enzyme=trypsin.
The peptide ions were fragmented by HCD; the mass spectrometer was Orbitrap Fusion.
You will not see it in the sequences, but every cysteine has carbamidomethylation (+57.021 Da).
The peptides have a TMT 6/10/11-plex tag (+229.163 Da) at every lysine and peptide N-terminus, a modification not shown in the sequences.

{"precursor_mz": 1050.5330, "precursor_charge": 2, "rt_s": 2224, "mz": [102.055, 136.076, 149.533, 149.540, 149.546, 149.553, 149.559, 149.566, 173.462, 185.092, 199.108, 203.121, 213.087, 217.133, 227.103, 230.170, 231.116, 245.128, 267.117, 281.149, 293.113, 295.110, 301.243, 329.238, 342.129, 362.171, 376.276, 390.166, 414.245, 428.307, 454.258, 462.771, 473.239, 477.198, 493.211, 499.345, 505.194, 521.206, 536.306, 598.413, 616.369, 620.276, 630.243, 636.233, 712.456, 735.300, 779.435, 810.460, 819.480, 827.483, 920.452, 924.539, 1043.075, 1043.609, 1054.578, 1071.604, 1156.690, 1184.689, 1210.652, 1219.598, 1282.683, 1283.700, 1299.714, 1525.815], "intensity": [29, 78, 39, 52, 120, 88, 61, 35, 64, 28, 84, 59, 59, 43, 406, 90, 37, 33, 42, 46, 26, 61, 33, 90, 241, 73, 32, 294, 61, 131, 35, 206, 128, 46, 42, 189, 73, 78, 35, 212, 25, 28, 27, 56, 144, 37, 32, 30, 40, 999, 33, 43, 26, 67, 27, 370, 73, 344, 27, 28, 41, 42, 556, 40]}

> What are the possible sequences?
- VVAVNDPFIDPEYMVY (confidence 0.99)

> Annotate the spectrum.
102.055,Imm-E
136.076,Imm-Y
185.092,int(DP-CO)
199.108,int(PE-CO)
203.121,int(MV-CO)
213.087,int(DP)
217.133,int(PF-CO)
227.103,int(PE)
230.170,tag ion
231.116,int(MV)
245.128,int(PF)
267.117,int(YM-CO)
281.149,y2
293.113,int(EY)
295.110,int(YM)
301.243,a1
329.238,b1
342.129,int(DPE)
390.166,int(PEY)
428.307,b2
473.239,int(DPFI)
499.345,b3
505.194,int(DPEY)
521.206,int(PEYM)
598.413,b4
620.276,int(PEYMV)
712.456,b5
810.460,b6-NH3
827.483,b6
924.539,b7
1043.609,a8
1054.578,b8-NH3
1071.604,b8
1156.690,a9
1184.689,b9
1282.683,b10-NH3
1299.714,b10
1525.815,b12

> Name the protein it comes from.
Glyceraldehyde-3-phosphate dehydrogenase, testis-specific (GAPDHS, O14556), residues 101 to 116.

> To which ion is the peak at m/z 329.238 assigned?
The peak at m/z 329.238 belongs to b1, i.e. the first residue (V), charge 1+.

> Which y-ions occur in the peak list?
y2.

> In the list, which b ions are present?
b1, b2, b3, b4, b5, b6, b7, b8, b9, b10 and b12.